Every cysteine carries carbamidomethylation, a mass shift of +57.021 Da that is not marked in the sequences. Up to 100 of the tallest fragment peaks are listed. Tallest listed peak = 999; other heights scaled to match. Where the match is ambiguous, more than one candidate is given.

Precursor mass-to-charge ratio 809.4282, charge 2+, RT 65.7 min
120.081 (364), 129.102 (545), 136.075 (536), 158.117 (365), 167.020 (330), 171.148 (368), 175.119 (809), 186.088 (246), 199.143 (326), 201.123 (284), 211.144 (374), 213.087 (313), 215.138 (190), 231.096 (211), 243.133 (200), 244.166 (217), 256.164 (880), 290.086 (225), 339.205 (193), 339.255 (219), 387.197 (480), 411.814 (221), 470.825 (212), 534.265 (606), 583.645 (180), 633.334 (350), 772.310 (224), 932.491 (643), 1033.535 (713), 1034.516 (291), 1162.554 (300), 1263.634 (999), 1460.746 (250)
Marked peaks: y1+ +R (175.12) | y3+ +PD (387.20) | y4+ +F (534.27) | y5+ +V (633.33) | y8+ +GEI (932.49) | y9+ +T (1033.54) | y10+ +E (1162.55) | y11+ +T (1263.63) | b3+ +VGV (256.16) | a2+ (129.10) | int. VV-CO (171.15) | int. VV (199.14) | int. VT (201.12) | int. PD (213.09) | int. EI-CO (215.14) | int. TE (231.10) | int. EI (243.13) | immonium F (120.08)
Best match: VGVVTETGEIVFPDR, secure
Modifications: none; Molecular formula: C72H116N18O24; Calculated monoisotopic mass: 1616.8410 Da; Error: +0.5 ppm; Share of listed intensity explained: 68%; Cleavages seen: 9 of 14; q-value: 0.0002; Order not fixed by the main ion series: V1-V3, G8-I10, P13-D14

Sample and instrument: Proteolysis was carried out with trypsin. Tandem mass spectra were obtained on Q Exactive by means of HCD fragmentation.